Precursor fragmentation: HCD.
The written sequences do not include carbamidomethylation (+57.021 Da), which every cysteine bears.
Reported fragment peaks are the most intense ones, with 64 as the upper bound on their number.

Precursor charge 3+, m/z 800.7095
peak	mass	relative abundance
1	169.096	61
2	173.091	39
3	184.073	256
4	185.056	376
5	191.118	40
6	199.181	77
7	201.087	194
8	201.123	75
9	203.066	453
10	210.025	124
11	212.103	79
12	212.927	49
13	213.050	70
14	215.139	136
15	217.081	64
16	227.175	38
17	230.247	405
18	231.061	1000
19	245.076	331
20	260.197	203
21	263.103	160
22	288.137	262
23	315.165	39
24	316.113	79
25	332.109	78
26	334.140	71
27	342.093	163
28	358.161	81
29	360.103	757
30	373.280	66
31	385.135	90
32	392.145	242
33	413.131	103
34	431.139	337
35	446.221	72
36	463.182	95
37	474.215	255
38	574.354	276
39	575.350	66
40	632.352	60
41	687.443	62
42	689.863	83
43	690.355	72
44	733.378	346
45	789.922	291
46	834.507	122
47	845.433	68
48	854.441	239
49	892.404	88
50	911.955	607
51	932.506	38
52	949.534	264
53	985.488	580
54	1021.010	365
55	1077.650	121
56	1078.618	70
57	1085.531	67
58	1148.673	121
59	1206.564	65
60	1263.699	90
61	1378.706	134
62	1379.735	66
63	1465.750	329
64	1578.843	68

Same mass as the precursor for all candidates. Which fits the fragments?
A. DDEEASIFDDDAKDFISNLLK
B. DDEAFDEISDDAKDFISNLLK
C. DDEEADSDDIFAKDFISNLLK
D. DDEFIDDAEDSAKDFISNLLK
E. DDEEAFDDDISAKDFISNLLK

B fits best. The matched b and y ions number 16 for A, 22 for B, 12 for C, 12 for D and 14 for E.

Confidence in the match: 0.99
Peak assignments:
int EA-CO	173.091
int LL-CO	199.181
int EA	201.087
int IS	201.123
a2+	203.066
b2-H2O+	213.050
int DE-CO	217.081
int LL	227.175
b2+	231.061
int DE	245.076
y2+	260.197
int FD	263.103
int DAK	315.165
int DEA	316.113
a3+	332.109
int AFD	334.140
b3-H2O+	342.093
int DEI	358.161
b3+	360.103
y3+	373.280
int FDE	392.145
b4-H2O+	413.131
b4+	431.139
int DEAF	463.182
y5+	574.354
y11++	632.352
y6+	687.443
y12++	689.863
y13++	733.378
y14++	789.922
y7+	834.507
y15-H2O++	845.433
y15++	854.441
y16++	911.955
y8-NH3+	932.506
y8+	949.534
y17++	985.488
y18++	1021.010
y19++	1085.531
y10+	1148.673
y11+	1263.699
y13+	1465.750
y14+	1578.843